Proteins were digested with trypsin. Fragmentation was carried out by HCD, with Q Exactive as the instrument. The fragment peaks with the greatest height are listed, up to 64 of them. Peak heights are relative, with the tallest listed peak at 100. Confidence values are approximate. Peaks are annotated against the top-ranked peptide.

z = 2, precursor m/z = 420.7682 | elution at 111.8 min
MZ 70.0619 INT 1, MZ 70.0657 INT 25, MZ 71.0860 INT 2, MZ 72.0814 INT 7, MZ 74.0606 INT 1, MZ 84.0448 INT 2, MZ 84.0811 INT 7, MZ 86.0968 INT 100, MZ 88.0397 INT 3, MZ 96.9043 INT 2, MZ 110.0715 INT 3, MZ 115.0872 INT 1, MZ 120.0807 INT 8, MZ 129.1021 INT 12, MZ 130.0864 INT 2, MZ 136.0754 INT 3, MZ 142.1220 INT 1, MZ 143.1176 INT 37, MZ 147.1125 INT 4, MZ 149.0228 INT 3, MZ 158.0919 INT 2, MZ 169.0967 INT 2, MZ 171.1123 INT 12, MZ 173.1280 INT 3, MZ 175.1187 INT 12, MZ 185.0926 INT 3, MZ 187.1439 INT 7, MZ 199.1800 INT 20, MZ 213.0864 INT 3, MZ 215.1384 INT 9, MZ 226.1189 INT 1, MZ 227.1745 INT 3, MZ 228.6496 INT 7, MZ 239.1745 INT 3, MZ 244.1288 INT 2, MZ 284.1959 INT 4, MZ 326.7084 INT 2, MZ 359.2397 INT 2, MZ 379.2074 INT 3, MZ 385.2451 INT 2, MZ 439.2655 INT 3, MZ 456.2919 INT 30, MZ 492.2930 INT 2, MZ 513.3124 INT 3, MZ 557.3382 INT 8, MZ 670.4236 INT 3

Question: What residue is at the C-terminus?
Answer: Arginine (R).

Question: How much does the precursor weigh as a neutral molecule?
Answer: 839.522 Da, where the mass equals 2 times (m/z − 1.00728).

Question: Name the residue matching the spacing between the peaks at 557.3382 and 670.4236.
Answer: A gap of 113.0854 fits leucine or isoleucine (L/I), residue mass 113.0841.

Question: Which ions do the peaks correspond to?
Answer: 175.12 = y1 | 359.24 = y3 | 456.29 = y4 | 228.65 = y4(2+) | 557.34 = y5 | 670.42 = y6 | 171.11 = b2 | 284.20 = b3 | 385.25 = b4 | 158.09 = y1-NH3 | 439.27 = y4-NH3 | 326.71 = y6-H2O(2+) | 143.12 = a2 | 169.10 = int PA | 187.14 = int LT-CO | 199.18 = int LL-CO | 215.14 = int LT | 227.17 = int LL | 70.07 = imm P | 74.06 = imm T | 86.10 = imm L/I

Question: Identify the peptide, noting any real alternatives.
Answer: GLLTPALR
Conf.: 0.99

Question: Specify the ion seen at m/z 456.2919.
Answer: m/z 456.2919 is y4: the last 4 residues (PALR), charge 1+.